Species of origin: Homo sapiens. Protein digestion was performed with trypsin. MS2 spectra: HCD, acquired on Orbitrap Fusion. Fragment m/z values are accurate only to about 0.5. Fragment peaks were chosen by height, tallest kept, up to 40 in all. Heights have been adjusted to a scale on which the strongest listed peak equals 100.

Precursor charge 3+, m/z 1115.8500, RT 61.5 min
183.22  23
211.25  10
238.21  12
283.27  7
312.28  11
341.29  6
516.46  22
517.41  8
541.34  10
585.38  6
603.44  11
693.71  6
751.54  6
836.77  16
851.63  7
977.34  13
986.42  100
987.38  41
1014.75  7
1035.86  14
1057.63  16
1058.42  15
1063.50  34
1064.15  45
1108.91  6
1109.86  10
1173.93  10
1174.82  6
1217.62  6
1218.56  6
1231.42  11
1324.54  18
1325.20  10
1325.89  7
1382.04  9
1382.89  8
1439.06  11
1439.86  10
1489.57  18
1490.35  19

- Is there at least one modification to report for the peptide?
  No reportable modification.

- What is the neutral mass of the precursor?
  Evaluating 3 × (m/z − 1.00728) gives 3344.528 Da.

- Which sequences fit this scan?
  ASPITNDGEDEFVPSDGLDKDEYTFSPGKSK, 99%

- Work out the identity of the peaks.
  b3-H2O 238.21
a4 341.29
y5 516.46
y5 isotope 517.41
y6-H2O 585.38
y6 603.44
y12++ 693.71
y13++ 751.54
y15++ 836.77
y8 851.63
y18-H2O++ or y18-NH3++ 977.34
y18++ 986.42
y9 1014.75
y29+++ 1063.50
y20++ 1108.91
parent-H2O+++ 1109.86
y21++ 1173.93
y22++ 1231.42
y24++ 1324.54
y25++ 1382.04
y26++ 1439.06
y27++ 1489.57

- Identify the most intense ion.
  m/z 986.42 is y18++: the last 18 residues (PSDGLDKDEYTFSPGKSK), charge 2+.